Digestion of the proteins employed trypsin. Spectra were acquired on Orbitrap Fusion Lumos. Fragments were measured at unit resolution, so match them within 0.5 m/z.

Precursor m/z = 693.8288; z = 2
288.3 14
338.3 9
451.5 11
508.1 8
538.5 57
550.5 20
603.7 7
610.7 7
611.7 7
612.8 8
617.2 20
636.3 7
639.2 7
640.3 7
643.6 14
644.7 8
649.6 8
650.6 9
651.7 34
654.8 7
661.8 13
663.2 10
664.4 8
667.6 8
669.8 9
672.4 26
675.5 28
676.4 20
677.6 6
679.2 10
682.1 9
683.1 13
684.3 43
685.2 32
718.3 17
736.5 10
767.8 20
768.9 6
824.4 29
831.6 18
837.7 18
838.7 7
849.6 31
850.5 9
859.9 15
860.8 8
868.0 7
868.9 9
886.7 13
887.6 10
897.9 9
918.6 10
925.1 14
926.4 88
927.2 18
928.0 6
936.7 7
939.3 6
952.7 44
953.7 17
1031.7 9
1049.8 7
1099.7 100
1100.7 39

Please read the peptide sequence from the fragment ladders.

Precursor record: m/z 693.8288 | charge 2+ | neutral mass 1385.643 Da.

y ladder, read from the C-terminal end, beginning with water plus a proton (19.018):
y2 338.3: +319.3 = a gap that fits R + Y (order open)
y3 451.5: +113.2 = L/I
y4 538.5: +87.0 = S
y5 651.7: +113.2 = L/I
y6 837.7: +186.0 = W
y7 952.7: +115.0 = D
y8 1099.7: +147.0 = perhaps F, or M(+15.99)
Beyond the last y ion, up to the whole peptide (MH+): 287.0 = a gap that fits M + R, or T + W (order open)

b series read N-terminus first; origin at a proton (1.007):
b2 288.3: +287.3 = a gap that fits M + R, or T + W (order open)
b? 736.5: +448.2 = residues left unassigned
b? 849.6: +113.1 = L/I
b? 936.7: +87.1 = S
b? 1049.8: +113.1 = L/I
Gap between the last b ion and the whole peptide (MH+, less water): 318.8 = a gap that fits R + Y (order open)

The steps fix {287.3}{147.0}DWLSL{319.3}, where a mass stands for residues that they leave open. I and L are not distinguished.

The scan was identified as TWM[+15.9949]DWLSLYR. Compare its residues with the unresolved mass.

287.3 = TW (calculated 287.127)
147.0 = M[+15.9949] (calculated 147.035)
319.3 = YR (calculated 319.164)
Peptide mass: 1385.644 Da (calculated).

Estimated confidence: secure
Assigned peaks:
338.3 → y2
451.5 → y3
538.5 → y4
651.7 → y5
837.7 → y6
952.7 → y7
1099.7 → y8
643.6 → y9^2
288.3 → b2
736.5 → b5
849.6 → b6
936.7 → b7
1049.8 → b8
831.6 → b6-18
918.6 → b7-18
1031.7 → b8-18
550.5 → b4 or y8^2
838.7 → y6 iso1
850.5 → b6 iso1
953.7 → y7 iso1
1100.7 → y8 iso1